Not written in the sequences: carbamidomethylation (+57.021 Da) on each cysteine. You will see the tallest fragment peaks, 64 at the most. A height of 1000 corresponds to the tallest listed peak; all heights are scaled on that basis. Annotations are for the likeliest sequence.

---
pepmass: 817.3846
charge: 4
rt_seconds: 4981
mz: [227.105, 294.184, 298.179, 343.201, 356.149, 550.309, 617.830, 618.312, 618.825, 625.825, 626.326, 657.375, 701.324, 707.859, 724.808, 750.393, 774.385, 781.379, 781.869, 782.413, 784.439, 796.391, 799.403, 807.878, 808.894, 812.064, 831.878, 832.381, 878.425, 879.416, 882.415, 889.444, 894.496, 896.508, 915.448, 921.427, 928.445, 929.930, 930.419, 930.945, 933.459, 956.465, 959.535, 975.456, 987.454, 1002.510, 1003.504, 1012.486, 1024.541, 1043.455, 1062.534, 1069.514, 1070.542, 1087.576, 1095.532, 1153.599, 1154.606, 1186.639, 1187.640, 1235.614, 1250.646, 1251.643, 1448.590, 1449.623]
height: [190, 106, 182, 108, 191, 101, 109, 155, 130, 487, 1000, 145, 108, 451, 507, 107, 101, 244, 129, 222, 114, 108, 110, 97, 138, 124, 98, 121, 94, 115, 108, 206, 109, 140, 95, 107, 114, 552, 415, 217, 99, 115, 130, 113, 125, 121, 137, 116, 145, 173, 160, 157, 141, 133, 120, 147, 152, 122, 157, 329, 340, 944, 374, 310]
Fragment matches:
- 1448.590: y12
- 724.808: y12(2+)
- 831.878: y14(2+)
- 929.930: y16(2+)
- 987.454: y17(2+)
- 701.324: y18(3+)
- 889.444: b8
- 1002.510: b9
- 921.427: y16-NH3(2+)
- 832.381: y14(2+) iso1
Candidate: LTCAICLGLYQDPVTLPCGHNFCGACIR - strong
Modifications: only the fixed ones; Theoretical neutral mass: 3265.4963 Da; Explained intensity: 18%; Bonds covered: 7 of 27; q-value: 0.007; Protein match: E3 ubiquitin-protein ligase TRIM65 (TRIM65, Q6PJ69); Residues: 10-37; Neutral mass: 3265.509 Da

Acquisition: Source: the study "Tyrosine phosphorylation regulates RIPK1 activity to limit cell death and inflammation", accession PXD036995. The origin of the sample is Homo sapiens. Recorded for this sample: strain: HEK293T; material: cells; genotype: overexpression of Flag-tagged human RIPK1; treatment: anti-Flag pull-down of Flag-RIPK1; extract: anti-Flag immunoprecipitate, in-gel tryptic digest. The proteins had been digested by trypsin. Spectra were recorded on Orbitrap Fusion using HCD fragmentation.